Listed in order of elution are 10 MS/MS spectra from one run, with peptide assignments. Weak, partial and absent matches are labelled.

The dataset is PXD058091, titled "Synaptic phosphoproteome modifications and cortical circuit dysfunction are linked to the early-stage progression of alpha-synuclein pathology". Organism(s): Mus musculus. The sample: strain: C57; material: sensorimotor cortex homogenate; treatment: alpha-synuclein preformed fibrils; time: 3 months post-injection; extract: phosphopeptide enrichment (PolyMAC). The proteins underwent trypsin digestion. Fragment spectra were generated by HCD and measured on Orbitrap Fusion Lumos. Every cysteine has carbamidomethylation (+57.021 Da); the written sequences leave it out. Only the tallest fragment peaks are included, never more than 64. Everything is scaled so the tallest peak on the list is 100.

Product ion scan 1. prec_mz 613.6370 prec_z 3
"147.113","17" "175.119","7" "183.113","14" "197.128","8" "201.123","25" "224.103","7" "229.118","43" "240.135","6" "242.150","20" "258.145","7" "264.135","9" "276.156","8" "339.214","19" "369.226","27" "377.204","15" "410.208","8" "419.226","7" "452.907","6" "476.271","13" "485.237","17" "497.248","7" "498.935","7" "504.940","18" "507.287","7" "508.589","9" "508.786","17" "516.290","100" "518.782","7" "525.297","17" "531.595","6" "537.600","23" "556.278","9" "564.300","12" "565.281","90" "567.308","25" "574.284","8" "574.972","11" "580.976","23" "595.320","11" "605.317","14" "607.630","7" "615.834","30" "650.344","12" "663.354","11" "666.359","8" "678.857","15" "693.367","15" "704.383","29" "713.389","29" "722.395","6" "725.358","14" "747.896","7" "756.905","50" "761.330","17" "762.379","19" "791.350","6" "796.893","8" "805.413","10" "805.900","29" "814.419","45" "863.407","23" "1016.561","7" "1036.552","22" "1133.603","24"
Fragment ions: 147.113 y1 | 201.123 a2 | 229.118 b2 | 258.145 y2-H2O | 276.156 y2 | 377.204 y3 | 476.271 y4 | 508.589 y13^3 | 508.786 y9^2 | 537.600 y14^3 | 580.976 precursor-H3PO4^3 | 605.317 y5 | 607.630 precursor-H2O^3 | 704.383 y6 | 713.389 y13-H3PO4^2 | 725.358 b7-H3PO4 | 756.905 y14-H3PO4^2 | 762.379 y13^2 | 796.893 y14-H2O^2 | 805.900 y14^2 | 814.419 y15-H3PO4^2 | 863.407 y15^2 | 1016.561 y9
Assignment: LDSPSRS(ph)PSKVEVTEK
Match probability: 0.80
Alternative assignments: LDSPS(ph)RSPSKVEVTEK - 0.15
The fragments leave the site open.
Protein's organism: Mus musculus | Precursor neutral mass: 1837.889 Da

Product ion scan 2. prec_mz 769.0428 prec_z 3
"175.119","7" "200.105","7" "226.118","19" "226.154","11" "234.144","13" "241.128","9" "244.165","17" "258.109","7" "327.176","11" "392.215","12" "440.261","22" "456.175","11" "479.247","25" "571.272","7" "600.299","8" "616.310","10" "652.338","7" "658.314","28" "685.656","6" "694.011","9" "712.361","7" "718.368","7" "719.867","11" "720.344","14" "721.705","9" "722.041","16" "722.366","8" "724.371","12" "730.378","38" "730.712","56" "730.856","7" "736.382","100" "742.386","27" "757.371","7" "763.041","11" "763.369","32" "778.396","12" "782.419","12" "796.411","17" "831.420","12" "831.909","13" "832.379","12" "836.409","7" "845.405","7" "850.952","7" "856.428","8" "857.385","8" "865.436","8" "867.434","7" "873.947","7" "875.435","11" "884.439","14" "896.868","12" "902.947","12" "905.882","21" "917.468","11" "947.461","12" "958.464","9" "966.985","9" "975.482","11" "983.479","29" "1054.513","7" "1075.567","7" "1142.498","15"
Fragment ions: 234.144 y2 | 241.128 b2-NH3 | 327.176 b3-H3PO4 | 392.215 y4 | 440.261 b4-H3PO4 | 479.247 y5 | 616.310 y6 | 652.338 b6-H3PO4 | 712.361 y7-NH3 | 736.382 precursor-H3PO4^3 | 763.041 precursor-H2O^3 | 763.369 precursor-NH3^3 | 778.396 y14^2 | 796.411 b14-H3PO4^2 | 836.409 b14-H2O^2 | 845.405 b14^2 | 875.435 y16-H2O^2 | 884.439 y16^2 | 917.468 y9 | 975.482 y18-H3PO4^2 | 1054.513 y10
Assignment: TRS(ph)LPDRTPFHTSLHSGTSK
Match probability: 0.80
Alternative assignments: T(ph)RSLPDRTPFHTSLHSGTSK - 0.15
The fragments leave the site open.
Protein's organism: Mus musculus | Precursor neutral mass: 2304.107 Da

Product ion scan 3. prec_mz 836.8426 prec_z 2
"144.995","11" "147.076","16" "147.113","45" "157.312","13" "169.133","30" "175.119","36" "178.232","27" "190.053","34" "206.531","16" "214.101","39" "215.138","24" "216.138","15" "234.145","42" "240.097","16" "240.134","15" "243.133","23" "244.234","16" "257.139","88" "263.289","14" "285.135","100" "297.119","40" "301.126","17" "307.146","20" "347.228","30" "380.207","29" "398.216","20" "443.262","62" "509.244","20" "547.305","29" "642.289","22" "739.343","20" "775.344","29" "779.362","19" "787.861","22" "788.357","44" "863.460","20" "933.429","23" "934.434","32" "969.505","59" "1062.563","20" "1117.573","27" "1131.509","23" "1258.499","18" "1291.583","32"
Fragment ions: 147.113 y1 | 234.145 y2 | 257.139 a2 | 285.135 b2 | 347.228 y3 | 380.207 b3-H2O | 398.216 b3 | 547.305 y5 | 642.289 b5
Assignment: HFLEDSS(ph)DDAELSK
Match probability: 0.50
Alternative assignments: HFLEDS(ph)SDDAELSK - 0.50
The fragments leave the site open.
Protein's organism: Mus musculus | Precursor neutral mass: 1671.671 Da

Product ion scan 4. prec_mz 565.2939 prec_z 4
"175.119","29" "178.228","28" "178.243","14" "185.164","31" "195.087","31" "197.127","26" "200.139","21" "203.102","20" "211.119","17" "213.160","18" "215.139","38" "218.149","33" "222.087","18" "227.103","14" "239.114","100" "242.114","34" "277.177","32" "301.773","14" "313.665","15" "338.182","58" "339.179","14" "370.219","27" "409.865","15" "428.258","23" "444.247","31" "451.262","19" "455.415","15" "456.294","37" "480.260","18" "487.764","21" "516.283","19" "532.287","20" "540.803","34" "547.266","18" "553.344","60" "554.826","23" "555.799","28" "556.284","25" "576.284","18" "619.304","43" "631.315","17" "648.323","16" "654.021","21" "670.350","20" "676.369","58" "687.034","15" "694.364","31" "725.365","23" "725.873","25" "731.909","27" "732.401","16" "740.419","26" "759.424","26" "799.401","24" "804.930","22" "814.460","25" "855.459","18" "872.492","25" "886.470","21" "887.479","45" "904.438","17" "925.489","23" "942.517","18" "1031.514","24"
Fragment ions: 175.119 y1 | 211.119 a2 | 239.114 b2 | 277.177 y5^2 | 338.182 b3 | 451.262 b4 | 456.294 y4 | 540.803 precursor-H3PO4^4 | 553.344 y5 | 554.826 y10-H3PO4^2 | 725.365 y13^2 | 725.873 y13^2+i | 740.419 y14-H3PO4^2 | 759.424 y7-H3PO4 | 804.930 y15-H3PO4^2 | 855.459 y16-H3PO4^2 | 904.438 y16^2
Assignment: THVLTEQSGVHVLHS(ph)PPAIR
Match probability: 0.98
Alternative assignments: none found
Monoisotopic mass: 2257.1369 Da | Protein's organism: Mus musculus | Precursor neutral mass: 2257.146 Da

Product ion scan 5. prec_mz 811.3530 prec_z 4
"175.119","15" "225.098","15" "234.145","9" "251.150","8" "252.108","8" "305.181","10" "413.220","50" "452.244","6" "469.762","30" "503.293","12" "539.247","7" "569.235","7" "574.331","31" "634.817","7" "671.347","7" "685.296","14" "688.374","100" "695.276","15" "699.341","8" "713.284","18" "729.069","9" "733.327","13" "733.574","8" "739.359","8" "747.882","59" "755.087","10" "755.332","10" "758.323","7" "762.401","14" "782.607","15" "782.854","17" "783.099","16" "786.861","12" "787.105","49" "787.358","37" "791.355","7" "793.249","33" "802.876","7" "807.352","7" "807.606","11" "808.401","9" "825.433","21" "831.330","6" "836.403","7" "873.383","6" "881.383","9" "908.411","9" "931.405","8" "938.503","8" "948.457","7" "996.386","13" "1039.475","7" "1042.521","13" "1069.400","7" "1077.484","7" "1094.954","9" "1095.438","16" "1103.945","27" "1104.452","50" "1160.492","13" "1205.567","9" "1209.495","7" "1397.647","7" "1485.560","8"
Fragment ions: 175.119 y1 | 413.220 y7^2 | 469.762 y8^2 | 503.293 y4 | 574.331 y5 | 634.817 y12^2 | 671.347 y6-NH3 | 688.374 y6 | 786.861 precursor-H3PO4^4 | 808.401 y7-NH3 | 825.433 y7 | 881.383 b15-H3PO4^2 | 908.411 y24^3 | 1103.945 b20-H3PO4^2 | 1104.452 b20-H3PO4^2+i | 1160.492 b21-H3PO4^2
Assignment: KS(ph)HSANDSEEFFREDDSGADLHNATNLR
Match probability: 0.40
Alternative assignments: KSHS(ph)ANDSEEFFREDDSGADLHNATNLR - 0.35; KSHSANDS(ph)EEFFREDDSGADLHNATNLR - 0.15
The fragments leave the site open.
Precursor neutral mass: 3241.383 Da

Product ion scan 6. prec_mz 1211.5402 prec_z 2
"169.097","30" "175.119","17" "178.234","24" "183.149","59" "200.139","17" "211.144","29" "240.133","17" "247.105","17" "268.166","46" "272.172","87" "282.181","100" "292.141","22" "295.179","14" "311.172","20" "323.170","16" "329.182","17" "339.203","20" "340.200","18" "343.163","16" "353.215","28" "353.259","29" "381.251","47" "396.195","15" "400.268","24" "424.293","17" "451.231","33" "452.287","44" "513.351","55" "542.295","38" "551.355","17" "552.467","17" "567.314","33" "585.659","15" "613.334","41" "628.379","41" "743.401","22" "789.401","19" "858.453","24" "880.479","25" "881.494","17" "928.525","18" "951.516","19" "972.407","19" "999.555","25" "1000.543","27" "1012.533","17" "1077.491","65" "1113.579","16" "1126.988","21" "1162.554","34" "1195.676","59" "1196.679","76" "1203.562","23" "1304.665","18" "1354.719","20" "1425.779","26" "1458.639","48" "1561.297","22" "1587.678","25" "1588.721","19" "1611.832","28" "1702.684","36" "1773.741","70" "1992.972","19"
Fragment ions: 175.119 y1 | 268.166 b3 | 272.172 y2 | 282.181 int. PIA | 381.251 b4 | 400.268 y3 | 424.293 a5 | 452.287 b5 | 513.351 y4 | 551.355 b6 | 567.314 int. PIAVAD | 628.379 y5 | 743.401 y6 | 1077.491 y20-H3PO4^2 | 1162.554 precursor-H3PO4^2 | 1458.639 y13-H3PO4 | 1587.678 y14-H3PO4 | 1773.741 y16-H3PO4
Assignment: AVPIAVADEGES(ph)ESEDDDLKPR
Match probability: 0.75
Alternative assignments: AVPIAVADEGESES(ph)EDDDLKPR - 0.20
The fragments leave the site open.
Protein's organism: Mus musculus | Precursor neutral mass: 2421.066 Da

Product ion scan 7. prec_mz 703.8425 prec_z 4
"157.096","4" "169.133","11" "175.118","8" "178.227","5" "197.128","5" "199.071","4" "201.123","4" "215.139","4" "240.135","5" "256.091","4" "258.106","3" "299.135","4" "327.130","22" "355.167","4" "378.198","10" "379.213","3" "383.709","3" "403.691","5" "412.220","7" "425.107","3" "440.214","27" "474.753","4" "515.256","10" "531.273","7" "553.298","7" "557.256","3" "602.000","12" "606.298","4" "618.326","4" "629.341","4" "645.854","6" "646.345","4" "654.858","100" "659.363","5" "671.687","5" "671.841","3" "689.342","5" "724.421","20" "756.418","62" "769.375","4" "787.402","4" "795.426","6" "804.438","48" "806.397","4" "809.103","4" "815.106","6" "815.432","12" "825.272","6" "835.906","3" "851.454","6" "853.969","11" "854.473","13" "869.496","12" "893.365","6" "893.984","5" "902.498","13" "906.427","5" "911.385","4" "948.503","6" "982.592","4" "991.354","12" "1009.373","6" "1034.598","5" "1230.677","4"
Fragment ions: 378.198 y4 | 515.256 y5 | 602.000 y17^3 | 724.421 y14^2 | 795.426 y15-H2O^2 | 804.438 y15^2 | 815.106 y23^3 | 825.272 b7 | 853.969 y16^2 | 854.473 y16^2+i | 893.984 y17-NH3^2 | 902.498 y17^2 | 911.385 b9-H3PO4 | 991.354 b9-H2O | 1034.598 y10
Assignment: DSS(ph)PSRDPSPVCGSLRPPIVIHSSGK
Match probability: 0.50
Alternative assignments: DS(ph)SPSRDPSPVCGSLRPPIVIHSSGK - 0.20; DSSPS(ph)RDPSPVCGSLRPPIVIHSSGK - 0.15
The fragments leave the site open.
Protein's organism: Mus musculus | Precursor neutral mass: 2811.341 Da

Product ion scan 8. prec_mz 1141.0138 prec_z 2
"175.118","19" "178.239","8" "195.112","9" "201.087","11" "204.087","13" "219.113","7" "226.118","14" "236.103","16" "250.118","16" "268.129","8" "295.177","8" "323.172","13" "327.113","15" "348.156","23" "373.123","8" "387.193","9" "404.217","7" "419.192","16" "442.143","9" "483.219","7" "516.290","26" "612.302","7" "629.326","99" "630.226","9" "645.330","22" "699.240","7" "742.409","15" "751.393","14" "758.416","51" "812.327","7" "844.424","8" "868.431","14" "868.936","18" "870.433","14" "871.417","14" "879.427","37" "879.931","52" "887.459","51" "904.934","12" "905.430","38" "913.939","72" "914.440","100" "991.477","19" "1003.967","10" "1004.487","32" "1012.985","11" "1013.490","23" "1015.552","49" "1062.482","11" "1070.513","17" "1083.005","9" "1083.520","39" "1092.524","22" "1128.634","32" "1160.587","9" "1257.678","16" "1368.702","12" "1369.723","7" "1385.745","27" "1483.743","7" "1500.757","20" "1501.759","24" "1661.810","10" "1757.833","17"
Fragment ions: 175.118 y1 | 516.290 y4 | 645.330 y5 | 758.416 y6 | 870.433 y7-NH3 | 879.427 y14^2 | 879.931 y14^2+i | 887.459 y7 | 913.939 y15-H3PO4^2 | 914.440 y15-H3PO4^2+i | 1012.985 y17-H3PO4^2 | 1013.490 y17-H3PO4^2+i | 1015.552 y8 | 1128.634 y9 | 1257.678 y10 | 1368.702 y11-NH3 | 1385.745 y11 | 1483.743 y12-NH3 | 1500.757 y12 | 1501.759 y12+i | 1757.833 y14
Assignment: SAPTS(ph)PCDQELKELENNIR
Match probability: 0.95
Alternative assignments: none found
Monoisotopic mass: 2280.0093 Da | Protein's organism: Mus musculus | Precursor neutral mass: 2280.013 Da

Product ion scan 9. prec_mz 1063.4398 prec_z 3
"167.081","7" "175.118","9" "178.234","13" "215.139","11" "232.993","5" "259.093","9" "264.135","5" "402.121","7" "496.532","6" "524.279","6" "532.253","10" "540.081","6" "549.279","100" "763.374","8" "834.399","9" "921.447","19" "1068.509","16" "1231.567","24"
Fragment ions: 175.118 y1 | 215.139 int. TL | 259.093 int. EE | 532.253 y4-NH3 | 549.279 y4 | 763.374 y6 | 834.399 y7 | 921.447 y8 | 1068.509 y9 | 1231.567 y10
Assignment: S(ph)AVHYDEDSGSEEETLQYFSAVDPNYR
Match probability: 0.25
Alternative assignments: SAVHYDEDS(ph)GSEEETLQYFSAVDPNYR - 0.20; SAVHYDEDSGS(ph)EEETLQYFSAVDPNYR - 0.20; SAVHYDEDSGSEEET(ph)LQYFSAVDPNYR - 0.15; something else - 0.20
The fragments leave the site open.
Protein's organism: Mus musculus | Precursor neutral mass: 3187.298 Da

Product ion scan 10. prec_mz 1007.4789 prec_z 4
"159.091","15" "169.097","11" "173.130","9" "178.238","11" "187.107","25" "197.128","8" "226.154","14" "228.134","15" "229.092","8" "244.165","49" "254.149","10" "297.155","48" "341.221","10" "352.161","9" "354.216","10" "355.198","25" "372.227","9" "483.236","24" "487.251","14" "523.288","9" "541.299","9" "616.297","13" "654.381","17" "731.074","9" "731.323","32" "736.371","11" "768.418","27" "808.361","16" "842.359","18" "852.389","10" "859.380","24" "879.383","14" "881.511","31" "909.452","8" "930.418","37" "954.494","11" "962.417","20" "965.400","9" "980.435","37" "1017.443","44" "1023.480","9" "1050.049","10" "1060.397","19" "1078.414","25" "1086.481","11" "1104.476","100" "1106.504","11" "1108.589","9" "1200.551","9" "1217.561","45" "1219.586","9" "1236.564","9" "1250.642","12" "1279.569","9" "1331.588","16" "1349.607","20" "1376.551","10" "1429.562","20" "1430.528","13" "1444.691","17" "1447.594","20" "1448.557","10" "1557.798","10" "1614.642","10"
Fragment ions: 159.091 Imm-W | 169.097 int. AP | 187.107 int. VS | 226.154 y2-H2O | 228.134 int. IN | 244.165 y2 | 254.149 int. PGV | 297.155 int. PAQ | 341.221 int. LIN | 354.216 y3-H2O | 355.198 y3-NH3 | 372.227 y3 | 483.236 int. PAQW | 487.251 y4 | 541.299 int. PGVSSL | 616.297 y5 | 731.323 y6 | 808.361 b7-H3PO4 | 842.359 y7-NH3 | 859.380 y7 | 879.383 b8-H3PO4 | 930.418 y8 | 965.400 b17^2 | 980.435 b9-H3PO4 | 1017.443 y9 | 1060.397 b9-H2O | 1078.414 b9 | 1086.481 y10-H2O | 1104.476 y10 | 1200.551 y11-NH3 | 1217.561 y11 | 1349.607 b13-H3PO4 | 1376.551 b12 | 1429.562 b13-H2O | 1430.528 b13-NH3 | 1444.691 y13 | 1447.594 b13 | 1557.798 y14
Assignment: TES(ph)IEEHATPNSAPAQWPGVSSLINLLSSAQDEDQPK
Match probability: 0.70
Alternative assignments: T(ph)ESIEEHATPNSAPAQWPGVSSLINLLSSAQDEDQPK - 0.15; something else - 0.15
The fragments leave the site open.
Protein's organism: Mus musculus | Precursor neutral mass: 4025.886 Da